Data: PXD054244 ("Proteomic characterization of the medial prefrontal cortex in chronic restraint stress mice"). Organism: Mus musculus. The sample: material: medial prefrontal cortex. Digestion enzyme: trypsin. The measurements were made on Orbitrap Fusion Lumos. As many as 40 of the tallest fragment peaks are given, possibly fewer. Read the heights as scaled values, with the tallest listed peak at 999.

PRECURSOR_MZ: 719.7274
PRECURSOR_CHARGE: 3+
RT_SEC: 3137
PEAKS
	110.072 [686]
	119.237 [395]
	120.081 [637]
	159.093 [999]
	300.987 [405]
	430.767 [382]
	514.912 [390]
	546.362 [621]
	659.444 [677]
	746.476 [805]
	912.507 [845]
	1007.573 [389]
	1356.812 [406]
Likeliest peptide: [TMTpro]-ALGLSPSEWSSILEHAR [90%]
Molecular formula: C90[13C]7H154N24[15N]2O29 | Monoisotopic mass: 2156.1551 Da | Error: +2.5 ppm | Share of listed intensity explained: 61% | Bonds covered: 4 of 16 | Stretches of unproven order: A1-G3, P6-W9, S10-R17
Annotated peaks: immonium H (110.072), immonium W (159.093), b3 (546.362), b4 (659.444), b5 (746.476), y8 (912.507)